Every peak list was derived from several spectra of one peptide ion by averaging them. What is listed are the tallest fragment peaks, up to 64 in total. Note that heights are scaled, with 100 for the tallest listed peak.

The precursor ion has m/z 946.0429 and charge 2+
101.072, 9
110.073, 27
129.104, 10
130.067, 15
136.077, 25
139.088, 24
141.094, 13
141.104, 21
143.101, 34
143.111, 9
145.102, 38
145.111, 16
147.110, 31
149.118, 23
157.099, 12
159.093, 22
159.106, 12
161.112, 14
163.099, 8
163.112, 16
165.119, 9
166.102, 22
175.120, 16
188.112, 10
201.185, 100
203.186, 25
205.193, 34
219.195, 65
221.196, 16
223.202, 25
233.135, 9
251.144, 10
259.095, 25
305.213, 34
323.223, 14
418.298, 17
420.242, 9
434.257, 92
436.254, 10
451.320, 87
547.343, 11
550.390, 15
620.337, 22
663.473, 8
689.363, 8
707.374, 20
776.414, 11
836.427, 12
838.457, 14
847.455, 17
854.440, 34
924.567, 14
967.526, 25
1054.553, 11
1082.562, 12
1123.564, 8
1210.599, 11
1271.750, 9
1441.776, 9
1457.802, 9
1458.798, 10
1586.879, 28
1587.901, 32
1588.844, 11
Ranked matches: {"[iTRAQ8plex]-EWSFISSSLVK[iTRAQ8plex]": "confident, 99%"}
Modifications: an iTRAQ 8-plex tag on the N-terminus and an iTRAQ 8-plex tag on K11; Intensity explained: 32%; Backbone bonds with an ion: 9 of 10; Protein match: Phosphopantetheine adenylyltransferase (coaD, P0A6I6); Location: 123-133; Stretches of unproven order: none
What each peak is:
101.072, 9 unassigned
110.073, 27 unassigned
129.104, 10 unassigned
130.067, 15 unassigned
136.077, 25 unassigned
139.088, 24 unassigned
141.094, 13 unassigned
141.104, 21 unassigned
143.101, 34 unassigned
143.111, 9 unassigned
145.102, 38 unassigned
145.111, 16 unassigned
147.110, 31 unassigned
149.118, 23 unassigned
157.099, 12 unassigned
159.093, 22 imm W
159.106, 12 unassigned
161.112, 14 unassigned
163.099, 8 unassigned
163.112, 16 unassigned
165.119, 9 unassigned
166.102, 22 unassigned
175.120, 16 unassigned
188.112, 10 unassigned
201.185, 100 unassigned
203.186, 25 unassigned
205.193, 34 unassigned
219.195, 65 unassigned
221.196, 16 unassigned
223.202, 25 unassigned
233.135, 9 unassigned
251.144, 10 unassigned
259.095, 25 unassigned
305.213, 34 cleaved tag
323.223, 14 unassigned
418.298, 17 unassigned
420.242, 9 unassigned
434.257, 92 b1
436.254, 10 unassigned
451.320, 87 y1
547.343, 11 unassigned
550.390, 15 y2
620.337, 22 b2
663.473, 8 y3
689.363, 8 b3-H2O
707.374, 20 b3
776.414, 11 unassigned
836.427, 12 b4-H2O
838.457, 14 unassigned
847.455, 17 unassigned
854.440, 34 b4
924.567, 14 y6
967.526, 25 b5
1054.553, 11 b6
1082.562, 12 unassigned
1123.564, 8 b7-H2O
1210.599, 11 b8-H2O
1271.750, 9 y9
1441.776, 9 unassigned
1457.802, 9 unassigned
1458.798, 10 unassigned
1586.879, 28 unassigned
1587.901, 32 unassigned
1588.844, 11 unassigned

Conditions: Derived from Escherichia coli. Method used for fragmentation: HCD.